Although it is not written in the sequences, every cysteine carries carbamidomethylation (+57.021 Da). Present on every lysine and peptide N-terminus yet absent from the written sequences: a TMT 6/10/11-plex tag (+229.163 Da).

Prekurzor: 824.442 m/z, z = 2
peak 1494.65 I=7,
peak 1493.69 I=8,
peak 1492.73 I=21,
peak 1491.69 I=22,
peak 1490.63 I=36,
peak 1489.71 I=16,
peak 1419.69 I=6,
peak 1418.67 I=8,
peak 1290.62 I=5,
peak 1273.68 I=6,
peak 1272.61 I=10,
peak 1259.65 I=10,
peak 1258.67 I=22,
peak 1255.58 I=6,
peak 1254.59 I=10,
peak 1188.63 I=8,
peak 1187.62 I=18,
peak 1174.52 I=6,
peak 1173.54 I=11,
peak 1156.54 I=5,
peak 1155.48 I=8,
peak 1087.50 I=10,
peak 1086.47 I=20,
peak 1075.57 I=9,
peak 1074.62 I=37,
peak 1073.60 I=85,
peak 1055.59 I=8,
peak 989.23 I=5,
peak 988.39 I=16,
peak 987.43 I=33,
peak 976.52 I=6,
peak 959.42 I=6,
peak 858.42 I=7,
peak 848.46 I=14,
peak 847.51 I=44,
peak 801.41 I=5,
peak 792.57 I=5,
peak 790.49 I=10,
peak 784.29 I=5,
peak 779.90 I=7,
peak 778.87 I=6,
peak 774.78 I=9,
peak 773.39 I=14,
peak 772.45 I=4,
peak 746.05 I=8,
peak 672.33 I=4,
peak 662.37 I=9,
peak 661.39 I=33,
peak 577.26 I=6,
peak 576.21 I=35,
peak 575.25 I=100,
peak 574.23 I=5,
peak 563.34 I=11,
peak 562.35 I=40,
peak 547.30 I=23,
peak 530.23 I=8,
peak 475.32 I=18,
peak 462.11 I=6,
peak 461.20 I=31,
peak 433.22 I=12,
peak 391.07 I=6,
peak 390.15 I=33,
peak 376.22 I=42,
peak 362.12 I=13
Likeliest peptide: CANPEGEVSVK
Posterior probability: 0.99
Molecular formula: C64[13C]8H120N16[15N]2O23S; Matched intensity: 80%; Cleavages seen: 10 of 10; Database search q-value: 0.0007; Precursor neutral mass: 1646.869 Da; Residues the ladder does not order: none
Ion assignments: a1 at 362.12, y1 at 376.22, b1 at 390.15, b1 isotope at 391.07, a2 at 433.22, b2 at 461.20, b2 isotope at 462.11, y2 at 475.32, a3 at 547.30, y3 at 562.35, y3 isotope at 563.34, b3 at 575.25, b3 isotope at 576.21, y4 at 661.39, y4 isotope at 662.37, b4 at 672.33, y5-18 at 772.45, y5-17 or a5 at 773.39, b5-17 at 784.29, y5 at 790.49, b5 at 801.41, y6 at 847.51, y6 isotope at 848.46, b6 at 858.42, y7 at 976.52, b7 at 987.43, b7 isotope at 988.39, y8-18 at 1055.59, y8 at 1073.60, y8 isotope at 1074.62, b8 at 1086.47, b8 isotope at 1087.50, b9-18 at 1155.48, b9 at 1173.54, b9 isotope at 1174.52, y9 at 1187.62, y9 isotope at 1188.63, b10-18 at 1254.59, y10 at 1258.67, y10 isotope at 1259.65, b10 at 1272.61, b10 isotope at 1273.68

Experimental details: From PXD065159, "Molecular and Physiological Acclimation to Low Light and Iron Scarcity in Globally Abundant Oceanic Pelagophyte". The sample derives from Pelagomonas calceolata. The study examines how the marine pelagophyte Pelagomonas calceolata acclimates to combined iron and light limitation. Cultures grown at high or low light and iron replete, deplete, or iron-resupplied were sampled at day and night for TMT-labelled proteomics, pooled into five TMT 10-plex sets with internal reference channels and fractionated by high-pH chromatography. Protein digestion was performed with trypsin. Recorded with CID fragmentation (instrument: LTQ Orbitrap Velos). Expect fragment mass errors of up to 0.5 m/z.